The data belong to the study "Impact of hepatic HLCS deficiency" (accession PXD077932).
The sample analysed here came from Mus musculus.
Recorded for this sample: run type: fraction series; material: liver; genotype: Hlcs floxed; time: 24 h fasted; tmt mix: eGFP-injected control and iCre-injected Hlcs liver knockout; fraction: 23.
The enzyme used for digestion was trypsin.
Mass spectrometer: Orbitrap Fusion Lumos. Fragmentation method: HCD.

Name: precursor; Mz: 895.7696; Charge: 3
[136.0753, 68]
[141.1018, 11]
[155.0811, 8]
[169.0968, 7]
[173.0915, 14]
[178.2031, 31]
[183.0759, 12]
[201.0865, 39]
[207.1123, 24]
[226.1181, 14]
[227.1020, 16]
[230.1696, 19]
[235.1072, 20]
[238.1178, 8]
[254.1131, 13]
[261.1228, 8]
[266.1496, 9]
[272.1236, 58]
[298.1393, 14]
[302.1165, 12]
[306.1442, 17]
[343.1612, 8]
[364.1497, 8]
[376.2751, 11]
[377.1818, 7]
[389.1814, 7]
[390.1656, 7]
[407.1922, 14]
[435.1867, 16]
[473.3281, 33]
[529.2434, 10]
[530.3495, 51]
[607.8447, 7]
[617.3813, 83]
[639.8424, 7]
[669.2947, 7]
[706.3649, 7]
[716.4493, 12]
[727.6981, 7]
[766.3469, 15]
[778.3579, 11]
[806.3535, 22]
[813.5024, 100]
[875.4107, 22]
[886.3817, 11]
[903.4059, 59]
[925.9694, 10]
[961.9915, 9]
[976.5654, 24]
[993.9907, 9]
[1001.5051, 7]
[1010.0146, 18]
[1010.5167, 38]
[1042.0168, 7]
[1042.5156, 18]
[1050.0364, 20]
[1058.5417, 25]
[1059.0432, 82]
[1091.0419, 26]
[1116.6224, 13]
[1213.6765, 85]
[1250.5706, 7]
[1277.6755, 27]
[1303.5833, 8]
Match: EAAYAPPASGNQNHPGM(+15.99)YPVSGPK(+229.16), moderate / EAAYAPPASGNQNHP(+15.99)GMYPVSGPK(+229.16), very weak
Same sequence; the site is what is uncertain.
Organism: Mus musculus
Assignments (first sequence):
Y immonium 136.0753
AP-CO internal 141.1018
PG internal 155.0811
AP internal 169.0968
a2 173.0915
b2-H2O 183.0759
b2 201.0865
AY-CO internal 207.1123
intact tag 230.1696
AY internal 235.1072
b3-H2O 254.1131
YP internal 261.1228
APP internal 266.1496
b3 272.1236
PGM(+15.99) internal 302.1165
AAY internal 306.1442
y1 376.2751
AAYA internal 377.1818
a4 407.1922
b4 435.1867
y2 473.3281
y3 530.3495
y4 617.3813
y5 716.4493
y6 813.5024
y7 976.5654
y18-CH4SO^2+ 1010.0146
y18-CH4SO^2+ M+1 1010.5167
y18^2+ 1042.0168
y9-CH4SO 1116.6224
y10-CH4SO 1213.6765
y10 1277.6755